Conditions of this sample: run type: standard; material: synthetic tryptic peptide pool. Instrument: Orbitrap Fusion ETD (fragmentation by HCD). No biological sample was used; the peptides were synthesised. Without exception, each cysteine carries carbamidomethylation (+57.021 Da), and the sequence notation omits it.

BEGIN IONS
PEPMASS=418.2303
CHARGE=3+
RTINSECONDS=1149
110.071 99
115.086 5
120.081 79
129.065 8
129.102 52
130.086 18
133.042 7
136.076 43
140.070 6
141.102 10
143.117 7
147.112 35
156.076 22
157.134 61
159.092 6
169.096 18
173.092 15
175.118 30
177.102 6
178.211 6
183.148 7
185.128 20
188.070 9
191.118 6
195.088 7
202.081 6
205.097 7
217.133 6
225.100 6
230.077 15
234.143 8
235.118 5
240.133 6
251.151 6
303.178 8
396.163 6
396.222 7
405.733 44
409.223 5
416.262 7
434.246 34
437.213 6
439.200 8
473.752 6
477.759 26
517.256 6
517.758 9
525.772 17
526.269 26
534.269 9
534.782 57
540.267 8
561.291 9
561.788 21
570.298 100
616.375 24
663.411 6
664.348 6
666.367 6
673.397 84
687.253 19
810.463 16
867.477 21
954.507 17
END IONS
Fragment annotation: [(175.118, "y1"), (303.178, "y2"), (416.262, "y3"), (616.375, "y5"), (673.397, "y6"), (810.463, "y7"), (405.733, "y7 2+"), (867.477, "y8"), (434.246, "y8 2+"), (954.507, "y9"), (477.759, "y9 2+"), (534.782, "y10 2+"), (570.298, "y11 2+"), (185.128, "b2"), (525.772, "y10-H2O 2+"), (526.269, "y10-NH3 2+"), (561.291, "y11-H2O 2+"), (561.788, "y11-NH3 2+"), (157.134, "a2"), (195.088, "int. GH"), (202.081, "int. NS"), (396.163, "int. NSGH"), (110.071, "immonium H")]
Shortlist: {"LANSGHGSLLQR": "almost certain"}
Theoretical neutral mass: 1251.6684 Da | Precursor error: +0.5 ppm | Bonds covered: 10 of 11 | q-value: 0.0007 | Neutral mass: 1251.669 Da | Peptide ends: one end was not made by the enzyme | Order taken from the database: S8-L9